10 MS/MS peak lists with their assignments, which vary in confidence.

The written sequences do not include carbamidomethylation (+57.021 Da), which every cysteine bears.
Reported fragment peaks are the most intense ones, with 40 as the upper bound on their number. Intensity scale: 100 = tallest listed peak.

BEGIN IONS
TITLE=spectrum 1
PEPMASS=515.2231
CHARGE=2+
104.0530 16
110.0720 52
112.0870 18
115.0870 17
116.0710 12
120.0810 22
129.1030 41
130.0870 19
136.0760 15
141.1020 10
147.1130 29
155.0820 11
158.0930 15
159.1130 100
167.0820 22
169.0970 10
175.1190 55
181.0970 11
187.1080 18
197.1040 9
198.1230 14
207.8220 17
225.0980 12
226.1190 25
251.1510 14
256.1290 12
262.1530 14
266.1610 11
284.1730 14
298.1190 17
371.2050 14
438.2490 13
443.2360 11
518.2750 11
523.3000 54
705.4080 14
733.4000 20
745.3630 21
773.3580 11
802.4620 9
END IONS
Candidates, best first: {"SVS(ph)SAFSHK": "favoured", "SVSS(ph)AFSHK": "outside chance"}
Annotated peaks, assuming the first:
110.0720: imm. H
120.0810: imm. F
129.1030: y(1)-H2O
130.0870: y(1)-NH3
147.1130: y(1)
159.1130: a(2)
169.0970: b(2)-H2O
187.1080: b(2)
256.1290: b(3)-H3PO4
266.1610: y(2)-H2O
284.1730: y(2)
371.2050: y(3)
518.2750: y(4)
745.3630: y(7)-H3PO4

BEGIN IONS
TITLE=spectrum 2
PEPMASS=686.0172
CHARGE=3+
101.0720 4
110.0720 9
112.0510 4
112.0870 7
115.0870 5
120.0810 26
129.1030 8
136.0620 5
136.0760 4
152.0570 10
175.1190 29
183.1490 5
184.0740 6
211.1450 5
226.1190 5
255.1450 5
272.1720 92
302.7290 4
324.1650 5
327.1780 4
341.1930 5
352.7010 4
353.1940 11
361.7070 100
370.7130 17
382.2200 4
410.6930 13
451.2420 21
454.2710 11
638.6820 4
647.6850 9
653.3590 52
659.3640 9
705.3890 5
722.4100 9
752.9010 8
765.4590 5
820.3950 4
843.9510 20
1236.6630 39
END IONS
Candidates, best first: {"IPSRPITPATSDPQRS(ph)PR": "probable"}
Calculated monoisotopic mass: 2055.0263 Da | Stretches of unproven order: I1-P2, S3-R4, P5-T7, P8-D12, P13-S16
Annotated peaks:
101.0720: imm. Q
112.0870: imm. R-NH3
175.1190: y(1)
183.1490: a(2)
211.1450: b(2)
226.1190: internal PQ
255.1450: y(2)-NH3
272.1720: y(2)
341.1930: y(3)-H3PO4
361.7070: y(6)-H3PO4 2+
382.2200: internal PQR
410.6930: y(6) 2+
454.2710: b(4)
653.3590: p-H3PO4 3+
722.4100: y(6)-H3PO4
752.9010: y(14)-H3PO4 2+
765.4590: b(7)
820.3950: y(6)
843.9510: b(16)-H3PO4 2+
1236.6630: b(12)

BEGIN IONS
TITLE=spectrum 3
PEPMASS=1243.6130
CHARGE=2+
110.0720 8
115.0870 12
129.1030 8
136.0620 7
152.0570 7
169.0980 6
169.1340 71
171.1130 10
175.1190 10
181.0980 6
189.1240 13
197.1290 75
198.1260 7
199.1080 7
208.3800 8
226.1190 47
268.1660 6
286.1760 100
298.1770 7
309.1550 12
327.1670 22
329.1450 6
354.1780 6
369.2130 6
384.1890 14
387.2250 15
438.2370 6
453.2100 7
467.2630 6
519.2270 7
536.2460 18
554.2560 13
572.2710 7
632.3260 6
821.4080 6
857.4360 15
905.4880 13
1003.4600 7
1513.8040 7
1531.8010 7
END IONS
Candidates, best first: {"AVNS(ph)LSTLHPVTESLPQTGSTPVA": "outside chance", "AVNSLS(ph)TLHPVTESLPQTGSTPVA": "outside chance", "AVNSLST(ph)LHPVTESLPQTGSTPVA": "outside chance"}
Annotated peaks, assuming the first:
110.0720: imm. H
171.1130: b(2)
189.1240: y(2)
268.1660: y(3)-H2O
286.1760: y(3)
298.1770: internal PVT
309.1550: internal PQT-H2O
327.1670: internal PQT
354.1780: b(4)-H3PO4
369.2130: y(4)-H2O
384.1890: internal PQTG
387.2250: y(4)
467.2630: b(5)-H3PO4
572.2710: internal PQTGST
632.3260: y(7)
857.4360: y(9)
905.4880: b(9)-H3PO4
1003.4600: b(9)
1531.8010: b(15)-H3PO4

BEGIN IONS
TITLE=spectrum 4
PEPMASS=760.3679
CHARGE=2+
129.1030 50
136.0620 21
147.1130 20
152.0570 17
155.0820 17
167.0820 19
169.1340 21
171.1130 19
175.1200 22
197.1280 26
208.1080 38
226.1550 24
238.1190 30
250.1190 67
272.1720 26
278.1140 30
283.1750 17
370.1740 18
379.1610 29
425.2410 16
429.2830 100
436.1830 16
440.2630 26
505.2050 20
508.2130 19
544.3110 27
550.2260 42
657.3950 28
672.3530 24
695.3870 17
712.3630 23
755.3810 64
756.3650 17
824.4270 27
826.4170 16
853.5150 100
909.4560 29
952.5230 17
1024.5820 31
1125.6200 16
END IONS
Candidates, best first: {"LTANLT(ph)AGGGAGSPPR": "favoured", "LT(ph)ANLTAGGGAGSPPR": "outside chance"}
Annotated peaks, assuming the first:
175.1200: y(1)
197.1280: b(2)-H2O
272.1720: y(2)
755.3810: y(9)
826.4170: y(10)
909.4560: y(11)-H3PO4

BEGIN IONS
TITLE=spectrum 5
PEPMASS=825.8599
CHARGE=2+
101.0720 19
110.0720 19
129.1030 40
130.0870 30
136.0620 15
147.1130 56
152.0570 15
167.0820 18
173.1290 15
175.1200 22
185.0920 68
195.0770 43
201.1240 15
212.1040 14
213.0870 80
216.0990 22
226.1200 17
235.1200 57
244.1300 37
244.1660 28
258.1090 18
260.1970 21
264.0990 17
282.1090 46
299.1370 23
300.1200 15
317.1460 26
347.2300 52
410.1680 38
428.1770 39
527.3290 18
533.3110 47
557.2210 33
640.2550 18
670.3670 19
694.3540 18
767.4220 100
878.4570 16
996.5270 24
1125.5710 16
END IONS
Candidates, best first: {"(ac)-S(ph)TSQETQPHWSLK": "outside chance", "(ac)-STS(ph)QETQPHWSLK": "outside chance", "(ac)-ST(ph)SQETQPHWSLK": "outside chance"}
Annotated peaks, assuming the first:
101.0720: imm. Q
110.0720: imm. H
129.1030: y(1)-H2O
130.0870: y(1)-NH3
147.1130: y(1)
173.1290: internal SL-CO
201.1240: internal SL
213.0870: b(2)-H3PO4
216.0990: internal SQ
226.1200: internal QP
235.1200: internal PH
258.1090: internal QE
260.1970: y(2)
299.1370: internal TSQ-H2O
300.1200: b(3)-H3PO4
317.1460: internal TSQ
347.2300: y(3)
428.1770: b(4)-H3PO4
533.3110: y(4)
557.2210: b(5)-H3PO4
670.3670: y(5)
767.4220: y(6)
878.4570: y(7)-NH3
996.5270: y(8)
1125.5710: y(9)

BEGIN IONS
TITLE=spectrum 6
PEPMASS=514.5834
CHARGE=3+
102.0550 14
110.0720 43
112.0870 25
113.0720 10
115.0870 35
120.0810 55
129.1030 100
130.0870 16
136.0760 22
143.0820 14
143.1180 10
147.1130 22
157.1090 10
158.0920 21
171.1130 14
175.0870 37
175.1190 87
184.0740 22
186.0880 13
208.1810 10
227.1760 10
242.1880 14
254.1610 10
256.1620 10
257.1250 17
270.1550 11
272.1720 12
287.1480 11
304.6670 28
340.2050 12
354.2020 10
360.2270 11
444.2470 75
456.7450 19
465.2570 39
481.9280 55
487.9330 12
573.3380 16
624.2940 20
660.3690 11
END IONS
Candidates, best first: {"RRPES(ph)VISSTSSR": "secure"}
Calculated monoisotopic mass: 1540.7359 Da | Stretches of unproven order: P3-E4, S5-I7, S8-S12
Annotated peaks:
102.0550: imm. E
112.0870: imm. R-NH3
157.1090: b(2) 2+
158.0920: y(1)-NH3
175.1190: y(1)
270.1550: b(4) 2+
304.6670: b(5)-H3PO4 2+
354.2020: b(6)-H3PO4 2+
481.9280: p-H3PO4 3+
624.2940: y(6)

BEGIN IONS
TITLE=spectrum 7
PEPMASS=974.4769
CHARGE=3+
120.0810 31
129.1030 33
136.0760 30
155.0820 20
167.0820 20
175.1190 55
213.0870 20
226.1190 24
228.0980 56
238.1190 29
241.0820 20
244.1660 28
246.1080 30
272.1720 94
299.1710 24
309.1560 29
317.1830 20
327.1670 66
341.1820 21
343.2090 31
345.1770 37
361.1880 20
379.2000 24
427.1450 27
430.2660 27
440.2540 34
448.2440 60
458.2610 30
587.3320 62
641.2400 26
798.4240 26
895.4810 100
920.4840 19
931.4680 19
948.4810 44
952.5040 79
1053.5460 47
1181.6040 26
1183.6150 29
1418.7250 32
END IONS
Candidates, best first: {"TGSVLPPPSPSASNLPS(ph)AGATGPPNPFAPR": "favoured", "TGSVLPPPS(ph)PSASNLPSAGATGPPNPFAPR": "outside chance"}
Annotated peaks, assuming the first:
120.0810: imm. F
155.0820: internal GP
175.1190: y(1)
228.0980: b(3)-H2O
246.1080: b(3)
272.1720: y(2)
309.1560: internal PPN
317.1830: a(4)
327.1670: b(4)-H2O
343.2090: y(3)
345.1770: b(4)
379.2000: internal PPPS
430.2660: a(5)
440.2540: b(5)-H2O
448.2440: y(8) 2+
458.2610: b(5)
587.3320: y(5)
798.4240: y(7)
895.4810: y(8)
952.5040: y(9)
1053.5460: y(10)
1181.6040: y(12)
1418.7250: y(15)-H3PO4

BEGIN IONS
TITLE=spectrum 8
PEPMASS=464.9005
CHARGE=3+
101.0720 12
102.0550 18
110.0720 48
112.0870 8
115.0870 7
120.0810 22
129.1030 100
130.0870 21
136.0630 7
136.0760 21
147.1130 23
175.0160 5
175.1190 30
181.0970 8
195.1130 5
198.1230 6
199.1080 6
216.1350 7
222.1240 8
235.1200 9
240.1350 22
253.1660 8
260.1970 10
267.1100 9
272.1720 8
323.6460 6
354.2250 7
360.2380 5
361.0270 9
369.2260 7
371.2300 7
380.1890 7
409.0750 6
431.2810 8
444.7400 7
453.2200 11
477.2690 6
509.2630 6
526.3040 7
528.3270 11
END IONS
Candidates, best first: {"EKSKS(ph)NLHELK": "favoured", "EKS(ph)KSNLHELK": "outside chance"}
Annotated peaks, assuming the first:
102.0550: a(1)
110.0720: imm. H
129.1030: y(1)-H2O
130.0870: y(1)-NH3
147.1130: y(1)
240.1350: b(2)-H2O
260.1970: y(2)
371.2300: y(3)-H2O
509.2630: y(4)-NH3
526.3040: y(4)

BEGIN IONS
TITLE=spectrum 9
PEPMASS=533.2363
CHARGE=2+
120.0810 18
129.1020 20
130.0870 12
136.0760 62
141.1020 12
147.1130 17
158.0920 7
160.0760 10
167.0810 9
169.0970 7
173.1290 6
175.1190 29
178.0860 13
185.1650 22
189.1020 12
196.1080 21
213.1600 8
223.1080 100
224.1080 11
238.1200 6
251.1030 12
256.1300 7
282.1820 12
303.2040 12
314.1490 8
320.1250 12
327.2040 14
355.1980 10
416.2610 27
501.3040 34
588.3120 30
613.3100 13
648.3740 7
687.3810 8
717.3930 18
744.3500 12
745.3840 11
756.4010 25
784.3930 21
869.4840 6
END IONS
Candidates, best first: {"SYS(ph)FPTGVK": "secure"}
Calculated monoisotopic mass: 1064.4580 Da | Stretches of unproven order: S1-Y2, P5-T6, G7-V8
Annotated peaks:
120.0810: imm. F
129.1020: y(1)-H2O
130.0870: y(1)-NH3
136.0760: imm. Y
147.1130: y(1)
223.1080: a(2)
238.1200: internal PTG-H2O
251.1030: b(2)
256.1300: internal PTG
303.2040: y(3)
320.1250: b(3)-H3PO4
355.1980: internal PTGV
501.3040: y(5)
648.3740: y(6)
717.3930: y(7)-H3PO4

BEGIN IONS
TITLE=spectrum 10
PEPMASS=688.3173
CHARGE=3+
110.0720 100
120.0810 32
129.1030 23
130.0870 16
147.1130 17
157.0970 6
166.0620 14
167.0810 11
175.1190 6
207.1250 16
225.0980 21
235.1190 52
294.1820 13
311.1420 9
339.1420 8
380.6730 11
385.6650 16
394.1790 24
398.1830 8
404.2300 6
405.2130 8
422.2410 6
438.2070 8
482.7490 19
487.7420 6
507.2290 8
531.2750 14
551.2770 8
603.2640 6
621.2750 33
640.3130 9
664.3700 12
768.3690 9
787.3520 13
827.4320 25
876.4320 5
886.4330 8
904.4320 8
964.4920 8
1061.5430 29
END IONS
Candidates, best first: {"HSNVS(ph)NPSVPHYLEQFK": "probable", "HSNVSNPS(ph)VPHYLEQFK": "outside chance"}
Calculated monoisotopic mass: 2061.9310 Da | Stretches of unproven order: H1-S2, S5-V9, L13-E14
Annotated peaks, assuming the first:
110.0720: imm. H
120.0810: imm. F
129.1030: y(1)-H2O
130.0870: y(1)-NH3
147.1130: y(1)
207.1250: internal PH-CO
225.0980: b(2)
235.1190: internal PH
294.1820: y(2)
339.1420: b(3)
398.1830: internal PHY
404.2300: y(3)-H2O
405.2130: y(3)-NH3
422.2410: y(3)
438.2070: b(4)
482.7490: y(7) 2+
507.2290: b(5)-H3PO4
531.2750: y(8) 2+
621.2750: b(6)-H3PO4
640.3130: internal PHYLE
664.3700: y(5)
768.3690: internal PHYLEQ
827.4320: y(6)
904.4320: b(9)-H3PO4
964.4920: y(7)
1061.5430: y(8)

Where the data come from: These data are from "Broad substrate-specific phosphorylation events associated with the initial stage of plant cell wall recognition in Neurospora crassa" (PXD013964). The biological material was derived from Neurospora crassa. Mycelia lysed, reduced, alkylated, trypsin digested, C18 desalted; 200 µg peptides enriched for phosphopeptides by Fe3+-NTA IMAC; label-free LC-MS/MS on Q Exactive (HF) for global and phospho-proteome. The digesting enzyme was trypsin.